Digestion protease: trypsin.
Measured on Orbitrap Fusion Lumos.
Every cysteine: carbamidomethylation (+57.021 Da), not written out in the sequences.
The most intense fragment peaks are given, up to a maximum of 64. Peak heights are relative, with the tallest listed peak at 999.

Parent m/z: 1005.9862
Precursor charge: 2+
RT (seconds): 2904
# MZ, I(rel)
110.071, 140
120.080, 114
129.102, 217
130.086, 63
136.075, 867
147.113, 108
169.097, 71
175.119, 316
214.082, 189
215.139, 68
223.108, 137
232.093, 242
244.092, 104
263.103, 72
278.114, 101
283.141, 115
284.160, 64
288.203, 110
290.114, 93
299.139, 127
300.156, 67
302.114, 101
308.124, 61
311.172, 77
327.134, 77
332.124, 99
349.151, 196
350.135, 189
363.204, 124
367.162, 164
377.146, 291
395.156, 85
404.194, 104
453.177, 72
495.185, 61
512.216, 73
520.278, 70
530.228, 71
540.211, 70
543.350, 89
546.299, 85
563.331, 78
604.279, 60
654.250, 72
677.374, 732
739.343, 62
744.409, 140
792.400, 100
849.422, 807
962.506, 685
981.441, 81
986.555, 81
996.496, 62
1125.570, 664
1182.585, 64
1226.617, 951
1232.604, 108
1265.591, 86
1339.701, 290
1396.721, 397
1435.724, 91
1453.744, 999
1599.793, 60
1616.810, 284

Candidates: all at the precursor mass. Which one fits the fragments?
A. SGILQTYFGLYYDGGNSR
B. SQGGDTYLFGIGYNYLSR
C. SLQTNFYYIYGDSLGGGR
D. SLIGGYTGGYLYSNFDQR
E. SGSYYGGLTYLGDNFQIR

Option: E; peptide: SGSYYGGLTYLGDNFQIR. Ion matches (b and y): 1 for A, 1 for B, 2 for C, 1 for D and 15 for E.

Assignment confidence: probable, 90%
Ions assigned: {"120.080": "imm. F", "136.075": "imm. Y", "175.119": "y1", "214.082": "b3-H2O", "215.139": "int. LT", "232.093": "b3", "278.114": "int. YGG", "288.203": "y2", "290.114": "int. GSY-H2O", "299.139": "int. YY-CO", "308.124": "int. GSY", "327.134": "int. YY", "367.162": "a4", "377.146": "b4-H2O", "395.156": "b4", "540.211": "b5-H2O", "546.299": "y4-NH3", "563.331": "y4", "654.250": "b7-H2O", "677.374": "y5", "792.400": "y6", "849.422": "y7", "962.506": "y8", "1125.570": "y9", "1226.617": "y10", "1339.701": "y11", "1396.721": "y12", "1435.724": "y13-H2O", "1453.744": "y13", "1599.793": "y14-NH3", "1616.810": "y14"}